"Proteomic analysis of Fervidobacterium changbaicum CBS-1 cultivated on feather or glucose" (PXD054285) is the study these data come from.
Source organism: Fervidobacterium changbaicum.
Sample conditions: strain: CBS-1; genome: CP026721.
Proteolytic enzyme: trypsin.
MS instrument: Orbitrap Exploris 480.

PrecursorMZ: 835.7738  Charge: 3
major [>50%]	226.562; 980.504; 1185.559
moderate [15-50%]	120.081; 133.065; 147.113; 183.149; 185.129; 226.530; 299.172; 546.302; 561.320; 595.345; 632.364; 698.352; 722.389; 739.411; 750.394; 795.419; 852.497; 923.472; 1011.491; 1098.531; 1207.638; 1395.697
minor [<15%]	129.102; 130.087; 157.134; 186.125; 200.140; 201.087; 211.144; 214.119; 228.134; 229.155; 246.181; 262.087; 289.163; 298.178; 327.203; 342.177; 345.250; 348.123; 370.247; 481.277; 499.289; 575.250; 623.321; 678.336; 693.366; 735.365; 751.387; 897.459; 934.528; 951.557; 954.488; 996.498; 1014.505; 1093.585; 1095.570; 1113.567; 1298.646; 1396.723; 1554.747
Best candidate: LANVQNVLVAEM(+15.99)NLGQYASEVVK
Estimated probability: 0.99
Modifications: oxidation on M12; Molecular formula: C109H181N29O36S; Explained intensity: 43%; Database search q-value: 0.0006; Organism: Fervidobacterium changbaicum; Precursor neutral mass: 2504.300 Da; Stretches of unproven order: L1-A2, V4-V7, A10-M12, S19-E20
Peaks accounted for: 147.113 is y1 +K, 246.181 is y2 +V, 345.250 is y3 +V, 561.320 is y5 +SE, 632.364 is y6 +A, 795.419 is y7 +Y, 923.472 is y8 +Q, 980.504 is y9 +G, 1093.585 is y10 +L, 1207.638 is y11 +N, 1554.747 is y14 +AEM(+15.99), 185.129 is b2 +LA, 299.172 is b3 +N, 739.411 is b7, 852.497 is b8 +L, 951.557 is b9 +V, 129.102 is y1-18, 130.087 is y1-17, 229.155 is y2-17, 1095.570 is y20-17(2+), 623.321 is b6-17, 722.389 is b7-17, 934.528 is b9-17, 1395.697 is b13-17, 157.134 is a2, 327.203 is internal NVL, 342.177 is internal NVQ, 348.123 is internal AEM(+15.99)